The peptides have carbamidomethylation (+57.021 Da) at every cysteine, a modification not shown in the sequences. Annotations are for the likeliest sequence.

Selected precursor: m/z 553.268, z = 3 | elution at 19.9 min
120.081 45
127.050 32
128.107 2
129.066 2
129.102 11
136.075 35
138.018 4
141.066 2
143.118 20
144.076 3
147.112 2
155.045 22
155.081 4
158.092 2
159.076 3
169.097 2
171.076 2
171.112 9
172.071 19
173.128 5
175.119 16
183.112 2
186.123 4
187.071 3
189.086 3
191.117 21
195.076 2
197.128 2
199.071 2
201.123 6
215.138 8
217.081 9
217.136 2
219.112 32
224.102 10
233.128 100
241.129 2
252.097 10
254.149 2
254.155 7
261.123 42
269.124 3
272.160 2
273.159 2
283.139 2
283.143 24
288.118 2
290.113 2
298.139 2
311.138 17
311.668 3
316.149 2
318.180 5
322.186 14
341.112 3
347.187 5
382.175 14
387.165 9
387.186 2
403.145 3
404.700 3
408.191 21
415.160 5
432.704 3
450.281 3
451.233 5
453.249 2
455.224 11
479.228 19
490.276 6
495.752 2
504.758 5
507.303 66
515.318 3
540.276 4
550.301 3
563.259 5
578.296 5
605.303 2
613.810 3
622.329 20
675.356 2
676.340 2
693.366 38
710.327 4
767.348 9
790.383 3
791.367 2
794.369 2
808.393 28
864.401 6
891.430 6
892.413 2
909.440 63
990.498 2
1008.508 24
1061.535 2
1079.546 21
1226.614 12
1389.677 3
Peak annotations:
  175.119 y1
  322.186 y2
  450.281 y3
  507.303 y4
  254.155 y4++
  622.329 y5
  311.668 y5++
  693.366 y6
  347.187 y6++
  808.393 y7
  404.700 y7++
  909.440 y8
  455.224 y8++
  1008.508 y9
  504.758 y9++
  1079.546 y10
  540.276 y10++
  1226.614 y11
  613.810 y11++
  1389.677 y12
  172.071 b2
  269.124 b3
  158.092 y1-NH3
  490.276 y4-NH3
  605.303 y5-NH3
  675.356 y6-H2O
  676.340 y6-NH3
  790.383 y7-H2O
  791.367 y7-NH3
  891.430 y8-H2O
  892.413 y8-NH3
  990.498 y9-H2O
  495.752 y9-H2O++
  1061.535 y10-H2O
  155.045 b2-NH3
  252.097 b3-NH3
  415.160 b4-NH3
  144.076 a2
  241.129 a3
  143.118 int. AV-CO
  159.076 int. DA-CO
  171.112 int. AV
  173.128 int. VT-CO
  183.112 int. VT-H2O
  186.123 int. GK
  187.071 int. DA
  189.086 int. TD-CO
  191.117 int. FA-CO
  199.071 int. TD-H2O
  201.123 int. VT
  217.081 int. TD
  219.112 int. FA
  233.128 int. PY-CO
  254.149 int. AVT-H2O
  261.123 int. PY
  272.160 int. AVT
  283.143 int. YF-CO
  288.118 int. TDA
  298.139 int. VTD-H2O
  311.138 int. YF
  316.149 int. VTD
  318.180 int. FAV
  382.175 int. YFA
  387.186 int. AVTD
  403.145 int. TDAD
  408.191 int. PYF
  479.228 int. PYFA
  578.296 int. PYFAV
  120.081 immonium F
  136.075 immonium Y
Peptide matches: {"GNPYFAVTDADGKFR": "99%"}
Formula: C75H108N20O23 | Stretches of unproven order: G1-N2

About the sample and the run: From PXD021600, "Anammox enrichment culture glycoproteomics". The study covers Candidatus Kuenenia stuttgartensis and Candidatus Brocadia sapporoensis. Sample conditions: material: enrichment culture biomass. Cleaved with trypsin. Data were collected with HCD fragmentation on Q Exactive.